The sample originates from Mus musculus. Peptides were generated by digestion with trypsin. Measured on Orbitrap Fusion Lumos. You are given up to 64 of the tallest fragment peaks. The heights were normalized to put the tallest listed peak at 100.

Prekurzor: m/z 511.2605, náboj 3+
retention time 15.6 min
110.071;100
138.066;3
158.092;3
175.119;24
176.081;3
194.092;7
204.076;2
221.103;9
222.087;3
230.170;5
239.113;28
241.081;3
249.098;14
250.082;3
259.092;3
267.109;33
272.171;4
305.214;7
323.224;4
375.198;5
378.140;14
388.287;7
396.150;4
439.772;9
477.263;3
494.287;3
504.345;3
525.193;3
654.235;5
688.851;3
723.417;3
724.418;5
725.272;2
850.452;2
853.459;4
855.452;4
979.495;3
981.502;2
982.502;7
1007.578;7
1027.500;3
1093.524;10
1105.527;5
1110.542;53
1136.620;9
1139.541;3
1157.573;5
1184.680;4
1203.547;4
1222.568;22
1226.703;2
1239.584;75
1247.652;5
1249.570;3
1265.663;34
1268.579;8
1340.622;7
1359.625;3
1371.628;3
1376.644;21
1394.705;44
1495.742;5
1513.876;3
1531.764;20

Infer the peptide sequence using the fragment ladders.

The precursor appears at m/z 511.2605 with charge 3+; its neutral mass is 1530.760 Da.

Beginning at water plus a proton (19.018), read the y ions from the C-terminus:
y1 175.119: +156.101 = R
y3 375.198: +200.079 = possibly A + E (order not shown)
y? 1007.578: +632.380 = unidentified residues
y? 1136.620: +129.042 = E
y? 1265.663: +129.043 = E
y? 1394.705: +129.042 = E
The whole peptide (MH+) lies 137.06 above the last y ion, matching H

With a proton (1.007) as the starting point, the b ladder from the N-terminus reads:
b2 267.109: +266.102 = possibly E + H (order not shown)
b3 396.150: +129.041 = E
b4 525.193: +129.043 = E
b5 654.235: +129.042 = E
b6 725.272: +71.037 = A
b7 1157.573: +432.301 = K(+304.21)
Remaining mass between the last b ion and MH+ - H2O: 356.18 = unidentified residues

So far the sequence reads HEEEEAK[+304.2071]<200.079>R, with masses in place of the unread parts.

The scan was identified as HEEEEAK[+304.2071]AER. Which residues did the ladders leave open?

The gap of 200.079 is AE, calculated 200.080.
Its calculated mass is 1530.760 Da, and the precursor gives 1530.760.

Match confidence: 99%
Ions assigned:
- 110.071: H immonium
- 1394.705: y9
- 1265.663: y8
- 267.109: b2
- 239.113: a2
- 175.119: y1
- 1531.764: prec
- 249.098: b2-H2O
- 378.140: b3-H2O
- 1136.620: y7
- 439.772: y5++
- 1340.622: b9-NH3
- 1007.578: y6
- 305.214: intact tag
- 375.198: y3
- 654.235: b5
- 1157.573: b7
- 1247.652: y8-H2O
- 396.150: b3
- 525.193: b4
- 259.092: int. EE
- 688.851: y9-H2O++
- 241.081: int. EE-H2O
- 158.092: y1-NH3
- 504.345: int. AK[+304.2071]
- 725.272: b6